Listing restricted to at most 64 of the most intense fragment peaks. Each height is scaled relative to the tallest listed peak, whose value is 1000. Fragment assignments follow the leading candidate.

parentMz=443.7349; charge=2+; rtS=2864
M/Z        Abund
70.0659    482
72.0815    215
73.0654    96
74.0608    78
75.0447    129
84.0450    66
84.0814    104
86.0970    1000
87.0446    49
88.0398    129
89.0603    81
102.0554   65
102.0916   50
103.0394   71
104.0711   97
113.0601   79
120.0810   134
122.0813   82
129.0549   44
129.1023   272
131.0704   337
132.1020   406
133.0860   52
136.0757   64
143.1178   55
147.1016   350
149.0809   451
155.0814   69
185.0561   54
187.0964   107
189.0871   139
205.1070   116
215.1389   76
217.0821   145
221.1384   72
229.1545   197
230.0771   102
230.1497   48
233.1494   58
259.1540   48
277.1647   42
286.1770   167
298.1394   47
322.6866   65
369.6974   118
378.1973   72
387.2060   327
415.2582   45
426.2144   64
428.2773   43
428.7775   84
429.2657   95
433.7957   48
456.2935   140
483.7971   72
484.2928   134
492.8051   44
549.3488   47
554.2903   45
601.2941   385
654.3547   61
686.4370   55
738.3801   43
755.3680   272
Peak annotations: 132.1020 y1 +L, 286.1770 y3 +PG, 217.0821 b2 +SE, 601.2941 b5 +RLD, 755.3680 b7 +PG, 189.0871 a2, 70.0659 imm. P, 84.0450 imm. E-18, 86.0970 imm. L/I, 88.0398 imm. D, 102.0554 imm. E
Putative IDs:
1) SERLDPGL [90%]
PTMs: none | Molecular formula: C37H63N11O14 | Theoretical neutral mass: 885.4556 Da | Precursor error: -0.4 ppm | Explained intensity: 37% | Backbone bonds with an ion: 3 of 7 | Protein's organism: Homo sapiens

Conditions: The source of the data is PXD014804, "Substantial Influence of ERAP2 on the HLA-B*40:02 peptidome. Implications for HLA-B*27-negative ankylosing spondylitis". The sample derives from Homo sapiens. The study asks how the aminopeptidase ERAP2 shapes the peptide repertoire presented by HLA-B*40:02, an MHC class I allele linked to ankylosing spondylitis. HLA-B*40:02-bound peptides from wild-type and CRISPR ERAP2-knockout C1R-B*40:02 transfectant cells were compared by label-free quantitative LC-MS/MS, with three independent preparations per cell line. No protease was used to prepare these peptides. The instrument was Q Exactive, and the fragmentation method was HCD.